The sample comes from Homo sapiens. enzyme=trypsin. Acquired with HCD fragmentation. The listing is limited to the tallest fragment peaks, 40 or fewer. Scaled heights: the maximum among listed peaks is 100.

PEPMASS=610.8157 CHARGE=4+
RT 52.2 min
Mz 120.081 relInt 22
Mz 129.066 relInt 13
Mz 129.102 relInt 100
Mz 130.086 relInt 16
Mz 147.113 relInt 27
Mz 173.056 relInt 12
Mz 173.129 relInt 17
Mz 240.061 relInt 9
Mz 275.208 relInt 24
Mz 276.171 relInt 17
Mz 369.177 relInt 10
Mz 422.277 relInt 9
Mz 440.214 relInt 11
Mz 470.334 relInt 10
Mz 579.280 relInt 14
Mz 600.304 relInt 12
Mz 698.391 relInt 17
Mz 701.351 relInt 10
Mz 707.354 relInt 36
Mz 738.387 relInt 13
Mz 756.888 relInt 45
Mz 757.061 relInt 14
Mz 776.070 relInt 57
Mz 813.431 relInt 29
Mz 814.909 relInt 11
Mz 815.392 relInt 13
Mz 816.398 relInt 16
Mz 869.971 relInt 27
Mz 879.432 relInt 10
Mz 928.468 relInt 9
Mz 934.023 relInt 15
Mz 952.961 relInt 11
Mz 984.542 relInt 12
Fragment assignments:
120.081 imm(F)
129.102 y(1)-H2O
130.086 y(1)-NH3
147.113 y(1)
173.056 internal GD
275.208 y(2)
276.171 internal FK
422.277 y(3)
600.304 y(9)++
698.391 y(5)
707.354 y(11)++
756.888 y(12)++
757.061 y(19)+++
776.070 y(20)+++
813.431 y(13)++
815.392 b(8)
869.971 y(14)++
928.468 b(9)
934.023 y(15)++
984.542 y(16)++
Possible sequences: {"[+43.0058]-AGGDETKLLVVDRETDEFFKK": "99%"}
PTMs: carbamylation on the N-terminus | Chemical formula: C107H170N28O37 | Theoretical neutral mass: 2439.2282 Da | Explained intensity: 77% | Bond coverage: 13 of 20 | From protein: Na(+)/H(+) exchange regulatory cofactor NHE-RF1 (NHERF1, O14745) | Order taken from the database: G3-E5, V11-D12, R13-D16, E17-F18